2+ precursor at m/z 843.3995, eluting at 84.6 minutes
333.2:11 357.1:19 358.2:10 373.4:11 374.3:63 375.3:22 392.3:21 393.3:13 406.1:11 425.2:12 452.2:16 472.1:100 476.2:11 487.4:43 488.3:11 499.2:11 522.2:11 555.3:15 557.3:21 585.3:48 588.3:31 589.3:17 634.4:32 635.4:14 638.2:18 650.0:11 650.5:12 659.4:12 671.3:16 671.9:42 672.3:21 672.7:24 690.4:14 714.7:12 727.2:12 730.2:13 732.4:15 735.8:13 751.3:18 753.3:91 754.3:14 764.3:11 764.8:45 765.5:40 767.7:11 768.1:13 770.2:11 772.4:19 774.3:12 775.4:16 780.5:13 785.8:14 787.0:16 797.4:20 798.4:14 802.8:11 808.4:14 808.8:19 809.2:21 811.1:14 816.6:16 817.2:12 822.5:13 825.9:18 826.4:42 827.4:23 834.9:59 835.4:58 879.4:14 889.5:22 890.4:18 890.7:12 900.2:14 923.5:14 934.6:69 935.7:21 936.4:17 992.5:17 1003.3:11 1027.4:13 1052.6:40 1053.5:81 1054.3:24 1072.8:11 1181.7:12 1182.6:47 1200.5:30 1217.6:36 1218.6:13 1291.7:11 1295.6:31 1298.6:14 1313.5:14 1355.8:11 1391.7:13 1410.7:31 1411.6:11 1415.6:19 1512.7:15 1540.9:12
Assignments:
374.3  y3
487.4  y4
588.3  y5
659.4  y6
774.3  y7
889.5  y8
1052.6  y9
1181.7  y10
392.3  b3
634.4  b5
797.4  b6
1027.4  b8
1391.7  y12-H2O
834.9  precursor-H2O++
375.3  y3 M+1
488.3  y4 M+1
635.4  b5 M+1
Possible identities:
- YIDLEYDDATIAQR (confidence 0.99)
PTMs: none
Chemical formula: C74H112N18O27
Theoretical neutral mass: 1684.7944 Da
Error: -5.9 ppm
Matched intensity: 20%
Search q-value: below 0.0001
From protein: Endoplasmic reticulum vesicle transporter C-terminal domain-containing protein (AB1Y20_021976, A0AB34JHL6)
Location: 130-143
Protein's organism: Prymnesium parvum
Neutral mass: 1684.784 Da

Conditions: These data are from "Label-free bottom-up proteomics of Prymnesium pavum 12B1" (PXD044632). The sample under study is from Prymnesium parvum. The sample was digested using trypsin. Fragmentation by CID; spectra measured on Orbitrap Fusion. Fragment tolerance: 0.5 m/z.